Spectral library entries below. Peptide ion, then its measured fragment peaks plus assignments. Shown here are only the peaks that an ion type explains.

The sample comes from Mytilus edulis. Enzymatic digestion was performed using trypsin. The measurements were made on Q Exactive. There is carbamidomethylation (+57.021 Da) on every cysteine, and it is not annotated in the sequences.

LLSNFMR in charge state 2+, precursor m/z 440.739
86.097 / 999 (immonium L/I)
104.053 / 18 (immonium M)
112.087 / 13 (immonium R-NH3)
120.080 / 127 (immonium F)
158.092 / 22 (y1-NH3)
175.118 / 125 (y1)
199.180 / 324 (a2)
202.081 / 64 (internal-SN)
227.175 / 50 (b2)
289.132 / 39 (y2-NH3)
306.158 / 52 (y2)
349.149 / 52 (internal-SNF)
436.202 / 24 (y3-NH3)
453.228 / 23 (y3)
550.244 / 22 (y4-NH3)
567.269 / 56 (y4)
637.277 / 24 (y5-NH3)
654.300 / 507 (y5)
749.373 / 25 (y6-H2O)
767.384 / 107 (y6)
Probability: 99%

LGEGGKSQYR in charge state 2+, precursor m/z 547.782
84.045 / 439 (immonium E-H2O)
84.081 / 610 (immonium K-NH3)
86.097 / 999 (immonium L/I)
101.071 / 154 (immonium Q)
102.055 / 409 (immonium E)
143.118 / 67 (a2)
158.092 / 69 (y1-NH3)
171.112 / 211 (b2)
175.119 / 380 (y1)
226.082 / 53 (internal-GEG-H2O)
244.093 / 69 (internal-GEG)
338.184 / 64 (y2)
398.209 / 381 (y7^2)
453.726 / 250 (y8-H2O^2)
462.731 / 56 (y8^2)
491.244 / 748 (y9^2)
538.773 / 51 (precursor-H2O^2)
553.273 / 357 (y4)
681.362 / 70 (y5)
738.386 / 200 (y6)
795.409 / 474 (y7)
924.450 / 146 (y8)
981.480 / 272 (y9)
Probability: 99%